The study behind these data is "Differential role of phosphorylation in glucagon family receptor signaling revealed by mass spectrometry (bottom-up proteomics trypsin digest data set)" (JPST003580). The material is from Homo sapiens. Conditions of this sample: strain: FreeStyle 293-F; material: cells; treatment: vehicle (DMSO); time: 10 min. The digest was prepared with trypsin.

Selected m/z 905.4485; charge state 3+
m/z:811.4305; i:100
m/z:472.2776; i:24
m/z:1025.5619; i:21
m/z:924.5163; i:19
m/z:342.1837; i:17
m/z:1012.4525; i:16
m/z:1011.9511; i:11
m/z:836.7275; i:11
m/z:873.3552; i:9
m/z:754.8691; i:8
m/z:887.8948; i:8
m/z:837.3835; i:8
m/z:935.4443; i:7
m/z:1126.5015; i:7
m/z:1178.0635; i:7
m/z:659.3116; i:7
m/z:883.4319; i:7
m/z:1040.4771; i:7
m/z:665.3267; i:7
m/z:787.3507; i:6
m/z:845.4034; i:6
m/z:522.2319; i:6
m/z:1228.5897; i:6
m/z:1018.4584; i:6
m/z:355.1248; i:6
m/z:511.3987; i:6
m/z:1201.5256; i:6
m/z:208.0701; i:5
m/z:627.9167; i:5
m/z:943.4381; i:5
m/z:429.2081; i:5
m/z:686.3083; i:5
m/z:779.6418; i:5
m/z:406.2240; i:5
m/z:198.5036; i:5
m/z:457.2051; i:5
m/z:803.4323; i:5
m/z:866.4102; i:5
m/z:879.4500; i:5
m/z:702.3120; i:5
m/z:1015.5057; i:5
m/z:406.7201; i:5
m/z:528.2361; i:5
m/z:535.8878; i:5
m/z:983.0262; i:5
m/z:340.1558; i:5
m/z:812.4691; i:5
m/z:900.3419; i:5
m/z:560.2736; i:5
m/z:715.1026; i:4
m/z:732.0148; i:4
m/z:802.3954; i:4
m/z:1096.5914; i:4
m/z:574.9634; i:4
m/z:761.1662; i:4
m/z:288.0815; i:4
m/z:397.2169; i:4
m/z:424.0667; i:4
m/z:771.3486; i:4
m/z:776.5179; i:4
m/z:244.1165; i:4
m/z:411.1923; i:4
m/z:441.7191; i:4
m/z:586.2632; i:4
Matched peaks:
342.1837  b3
397.2169  y7-18^2+
406.2240  y7^2+
411.1923  b4-18
429.2081  b4
472.2776  y4
665.3267  internal-PNQPVE
686.3083  b6
787.3507  b7
811.4305  y7
924.5163  y8
1025.5619  y9
1096.5914  y10
1178.0635  y22-18^2+
ID: [+57.0215]-GQVSQETLSEEASSQATLPNQPVEK
Probability: 0.40
Other candidates: something else (confidence 0.60)
Measured neutral mass: 2713.324 Da